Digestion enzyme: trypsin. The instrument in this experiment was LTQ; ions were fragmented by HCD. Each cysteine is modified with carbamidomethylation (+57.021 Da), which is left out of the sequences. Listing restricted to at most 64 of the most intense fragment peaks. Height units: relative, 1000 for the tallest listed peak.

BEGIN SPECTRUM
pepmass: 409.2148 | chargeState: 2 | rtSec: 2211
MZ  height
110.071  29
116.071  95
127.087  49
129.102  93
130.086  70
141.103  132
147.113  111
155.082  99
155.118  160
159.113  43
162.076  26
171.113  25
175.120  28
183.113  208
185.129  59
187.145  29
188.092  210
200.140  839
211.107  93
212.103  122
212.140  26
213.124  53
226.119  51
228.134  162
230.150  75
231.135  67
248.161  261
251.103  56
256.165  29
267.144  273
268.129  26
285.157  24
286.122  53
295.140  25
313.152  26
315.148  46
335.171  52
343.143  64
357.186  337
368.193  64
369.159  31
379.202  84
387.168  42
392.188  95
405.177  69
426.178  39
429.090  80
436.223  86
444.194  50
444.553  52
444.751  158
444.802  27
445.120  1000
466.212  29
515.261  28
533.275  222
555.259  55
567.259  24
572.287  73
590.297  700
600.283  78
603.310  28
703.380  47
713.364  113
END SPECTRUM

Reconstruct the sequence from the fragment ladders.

From precursor m/z 409.2148 and charge 2+, the neutral mass comes to 816.415 Da.

For the y series, read from the C-terminus and start from water plus a proton (19.018):
y1 147.113: +128.095 = K
y2 248.161: +101.048 = T
y3 379.202: +131.041 = M
y4 436.223: +57.021 = G
y5 533.275: +97.052 = P
y6 590.297: +57.022 = G
y7 703.380: +113.083 = L/I
Between the last y ion and the whole peptide (MH+): 114.04 = N

Beginning at a proton (1.007), read the b ions from the N-terminus:
b2 228.134: +227.127 = possibly A + R, or L/I + N, or Q + V (order not shown)
b3 285.157: +57.023 = G

NLGPGMTK matches; calculated mass 816.416 Da. These steps cannot tell L from I.

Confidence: 99%
Identified fragments:
y1: 147.113
y2: 248.161
y3: 379.202
y4: 436.223
y5: 533.275
y5 2+: 267.144
y6: 590.297
y7: 703.380
b2: 228.134
b3: 285.157
y1-H2O: 129.102
y1-NH3: 130.086
y2-H2O: 230.150
y2-NH3: 231.135
y5-H2O: 515.261
y6-H2O: 572.287
b2-NH3: 211.107
b3-NH3: 268.129
a2: 200.140
internal-GP-CO: 127.087
internal-GP: 155.082
internal-LG: 171.113
internal-GPG: 212.103
internal-PGM: 286.122
internal-GPGM: 343.143
internal-PGMT: 387.168